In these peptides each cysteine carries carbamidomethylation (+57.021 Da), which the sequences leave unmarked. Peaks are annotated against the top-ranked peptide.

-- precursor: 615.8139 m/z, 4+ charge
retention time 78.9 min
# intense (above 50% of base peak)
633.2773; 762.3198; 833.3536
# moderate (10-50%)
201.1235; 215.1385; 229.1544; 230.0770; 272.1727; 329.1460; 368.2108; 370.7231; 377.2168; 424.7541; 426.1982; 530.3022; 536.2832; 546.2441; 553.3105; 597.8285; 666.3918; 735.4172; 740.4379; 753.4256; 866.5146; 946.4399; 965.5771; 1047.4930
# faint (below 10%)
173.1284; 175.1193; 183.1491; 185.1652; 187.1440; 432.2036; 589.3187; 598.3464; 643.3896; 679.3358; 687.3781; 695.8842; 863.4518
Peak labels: 175.1193 is y1+ +R | 272.1727 is y2+ +P | 432.2036 is y3+ +C | 546.2441 is y4+ +N | 633.2773 is y5+ +S | 762.3198 is y6+ +E | 833.3536 is y7+ +A | 946.4399 is y8+ +I | 1047.4930 is y9+ +T | 329.1460 is int(VND)
Assignment: [Acetyl]-M[Oxidation]RDVVLSIVNDLTIAESNCPR (90%)
Precursor mass error: +4.7 ppm | Explained intensity: 42% | From protein: Collagen alpha-3(VI) chain (COL6A3, P12111) | Position in protein: 2421-2441 | Measured neutral mass: 2459.226 Da

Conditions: Taxonomy: Homo sapiens. Digestion: trypsin. MS/MS fragmentation: HCD.